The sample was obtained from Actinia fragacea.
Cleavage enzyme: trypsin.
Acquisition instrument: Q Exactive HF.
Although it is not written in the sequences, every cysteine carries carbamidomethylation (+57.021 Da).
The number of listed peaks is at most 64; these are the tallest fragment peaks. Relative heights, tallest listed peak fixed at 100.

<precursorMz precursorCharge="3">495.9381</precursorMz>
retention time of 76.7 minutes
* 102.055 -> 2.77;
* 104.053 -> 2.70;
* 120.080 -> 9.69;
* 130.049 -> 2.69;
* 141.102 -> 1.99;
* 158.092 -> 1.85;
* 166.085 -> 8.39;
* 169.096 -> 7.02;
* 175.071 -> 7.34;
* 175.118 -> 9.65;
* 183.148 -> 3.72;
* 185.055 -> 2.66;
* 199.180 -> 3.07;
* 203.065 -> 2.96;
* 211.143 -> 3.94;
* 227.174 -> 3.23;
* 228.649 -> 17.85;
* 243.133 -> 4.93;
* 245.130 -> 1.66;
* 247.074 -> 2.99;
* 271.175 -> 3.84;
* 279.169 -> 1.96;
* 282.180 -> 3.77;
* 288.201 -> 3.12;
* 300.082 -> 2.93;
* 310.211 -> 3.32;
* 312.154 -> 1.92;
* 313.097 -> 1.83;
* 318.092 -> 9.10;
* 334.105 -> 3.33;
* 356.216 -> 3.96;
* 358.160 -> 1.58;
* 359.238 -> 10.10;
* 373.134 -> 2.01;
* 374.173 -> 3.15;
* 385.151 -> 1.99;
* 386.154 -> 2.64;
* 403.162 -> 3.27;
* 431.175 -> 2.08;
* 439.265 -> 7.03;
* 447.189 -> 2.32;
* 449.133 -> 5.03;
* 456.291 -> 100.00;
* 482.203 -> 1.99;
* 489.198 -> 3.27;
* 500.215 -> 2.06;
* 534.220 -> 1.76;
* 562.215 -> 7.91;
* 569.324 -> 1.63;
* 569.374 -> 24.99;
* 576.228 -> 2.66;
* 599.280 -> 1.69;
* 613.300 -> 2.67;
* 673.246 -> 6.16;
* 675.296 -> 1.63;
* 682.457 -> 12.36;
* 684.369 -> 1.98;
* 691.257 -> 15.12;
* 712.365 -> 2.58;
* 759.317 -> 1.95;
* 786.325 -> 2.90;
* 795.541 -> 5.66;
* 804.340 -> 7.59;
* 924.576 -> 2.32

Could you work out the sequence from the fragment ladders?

The 3+ precursor at m/z 495.9381 corresponds to a neutral mass of 1484.792 Da.

y ladder from the C-terminus, baseline water + proton = 19.018:
y1 175.118: +156.100 = R
y2 288.201: +113.083 = L/I
y3 359.238: +71.037 = A
y4 456.291: +97.053 = P
y5 569.374: +113.083 = L/I
y6 682.457: +113.083 = L/I
y7 795.541: +113.084 = L/I
y8 924.576: +129.035 = E
MH+ exceeds the last y ion by 561.22, corresponding to residues not identified by this step

b ladder (N-terminus first), start = proton (1.007):
b2 203.065: +202.058 = perhaps A + M, or D + S (order unknown)
b3 318.092: +115.027 = D
b4 449.133: +131.041 = M
b5 562.215: +113.082 = L/I
b6 691.257: +129.042 = E
b7 804.340: +113.083 = L/I

These steps get as far as [gap 202.058]DMLELLLPALR, leaving the gaps open. Any L could be I.

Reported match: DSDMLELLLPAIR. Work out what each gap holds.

The gap of 202.058 is DS, calculated 202.059.
Total: 1484.791 Da calculated, 1484.792 Da from the precursor.

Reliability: very high, 99%
Annotation: 102.055 immonium E | 104.053 immonium M | 141.102 int PA-CO | 158.092 y1-NH3 | 169.096 int PA | 175.071 a2 | 175.118 y1 | 183.148 int LP-CO | 185.055 b2-H2O | 199.180 int LL-CO | 203.065 b2 | 211.143 int LP | 227.174 int LL | 228.649 y4^2 | 243.133 int LE | 245.130 int ML | 247.074 int DM | 271.175 y2-NH3 | 282.180 int LPA | 288.201 y2 | 300.082 b3-H2O | 318.092 b3 | 334.105 int SDM | 356.216 int LEL | 359.238 y3 | 374.173 int MLE | 439.265 y4-NH3 | 447.189 int SDML | 449.133 b4 | 456.291 y4 | 489.198 int DMLE | 534.220 a5 | 562.215 b5 | 569.374 y5 | 673.246 b6-H2O | 682.457 y6 | 691.257 b6 | 786.325 b7-H2O | 795.541 y7 | 804.340 b7 | 924.576 y8